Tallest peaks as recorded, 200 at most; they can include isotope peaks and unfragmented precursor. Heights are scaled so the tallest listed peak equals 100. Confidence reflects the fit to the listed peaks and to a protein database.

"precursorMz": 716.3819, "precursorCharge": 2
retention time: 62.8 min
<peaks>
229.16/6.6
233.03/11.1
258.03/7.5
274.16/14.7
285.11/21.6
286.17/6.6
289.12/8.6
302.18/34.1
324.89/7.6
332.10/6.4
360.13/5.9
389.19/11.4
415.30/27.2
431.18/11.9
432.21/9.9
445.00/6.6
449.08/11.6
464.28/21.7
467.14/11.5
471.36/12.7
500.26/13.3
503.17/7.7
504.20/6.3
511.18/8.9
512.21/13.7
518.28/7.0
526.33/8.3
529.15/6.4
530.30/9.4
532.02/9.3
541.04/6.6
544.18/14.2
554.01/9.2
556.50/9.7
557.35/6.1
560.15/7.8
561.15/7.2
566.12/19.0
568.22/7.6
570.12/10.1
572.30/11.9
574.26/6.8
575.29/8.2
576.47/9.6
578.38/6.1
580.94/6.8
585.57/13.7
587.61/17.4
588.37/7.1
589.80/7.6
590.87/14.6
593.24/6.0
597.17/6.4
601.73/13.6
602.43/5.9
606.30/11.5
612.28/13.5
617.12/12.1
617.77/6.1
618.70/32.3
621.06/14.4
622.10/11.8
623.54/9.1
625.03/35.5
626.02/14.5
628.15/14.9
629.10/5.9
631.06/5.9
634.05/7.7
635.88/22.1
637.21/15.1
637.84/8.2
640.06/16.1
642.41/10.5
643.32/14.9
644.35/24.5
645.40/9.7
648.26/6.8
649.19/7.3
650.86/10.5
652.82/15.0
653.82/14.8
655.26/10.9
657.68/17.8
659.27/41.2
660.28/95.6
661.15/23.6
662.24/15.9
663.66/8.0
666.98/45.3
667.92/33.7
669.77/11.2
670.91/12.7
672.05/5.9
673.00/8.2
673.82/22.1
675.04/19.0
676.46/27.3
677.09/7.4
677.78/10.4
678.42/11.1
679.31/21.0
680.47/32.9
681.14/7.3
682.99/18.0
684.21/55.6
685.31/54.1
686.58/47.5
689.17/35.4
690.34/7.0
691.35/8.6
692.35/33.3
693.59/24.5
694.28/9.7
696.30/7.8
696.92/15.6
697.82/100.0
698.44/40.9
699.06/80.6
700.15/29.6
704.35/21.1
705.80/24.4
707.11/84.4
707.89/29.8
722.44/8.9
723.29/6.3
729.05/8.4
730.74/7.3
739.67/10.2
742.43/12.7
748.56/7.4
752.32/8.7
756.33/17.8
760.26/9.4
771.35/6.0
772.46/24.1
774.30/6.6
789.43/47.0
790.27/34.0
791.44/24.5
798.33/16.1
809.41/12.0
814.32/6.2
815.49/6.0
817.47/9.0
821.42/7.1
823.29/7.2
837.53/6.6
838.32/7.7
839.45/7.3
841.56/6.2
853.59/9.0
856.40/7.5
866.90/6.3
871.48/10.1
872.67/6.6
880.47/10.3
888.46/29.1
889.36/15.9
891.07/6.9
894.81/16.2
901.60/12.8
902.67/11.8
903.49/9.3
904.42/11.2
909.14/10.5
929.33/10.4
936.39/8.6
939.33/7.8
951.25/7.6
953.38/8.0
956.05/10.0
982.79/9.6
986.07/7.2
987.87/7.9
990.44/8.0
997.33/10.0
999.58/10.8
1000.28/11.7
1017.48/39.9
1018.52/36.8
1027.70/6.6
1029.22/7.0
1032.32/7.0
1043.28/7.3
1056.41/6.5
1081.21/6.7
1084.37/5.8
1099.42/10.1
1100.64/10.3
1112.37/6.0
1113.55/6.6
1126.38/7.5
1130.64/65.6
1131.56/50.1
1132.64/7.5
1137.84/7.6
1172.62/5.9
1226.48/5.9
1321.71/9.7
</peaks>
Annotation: {"464.28": "y4", "660.28": "y6 +PV", "789.43": "y7 +E", "888.46": "y8 +V", "1017.48": "y9 +E", "1130.64": "y10 +L", "666.98": "y11^2 +W(ox)", "302.18": "b2 +VW(ox)", "415.30": "b3 +L", "643.32": "b5 +EV", "772.46": "b6 +E", "1172.62": "b10", "389.19": "y3-H2O", "771.35": "y7-H2O", "871.48": "y8-NH3", "1113.55": "y10-NH3", "526.33": "b4-H2O", "274.16": "a2", "707.11": "precursor-H2O^2", "661.15": "y6 13C", "872.67": "y8-NH3 13C", "889.36": "y8 13C", "1131.56": "y10 13C"}
Putative peptide: VW(ox)LEVEPVGM(ox)LK (75%)

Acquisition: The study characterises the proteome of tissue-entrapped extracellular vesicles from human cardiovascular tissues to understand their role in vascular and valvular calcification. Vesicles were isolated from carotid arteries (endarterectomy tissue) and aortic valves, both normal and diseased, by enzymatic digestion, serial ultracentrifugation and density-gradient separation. Sample details: organism: Homo sapiens; material: carotid artery tissue extracellular vesicles. For digestion, trypsin was used. Run on Orbitrap Fusion Lumos, fragmented with CID. Fragment masses are of low resolution, good to about 0.5 m/z.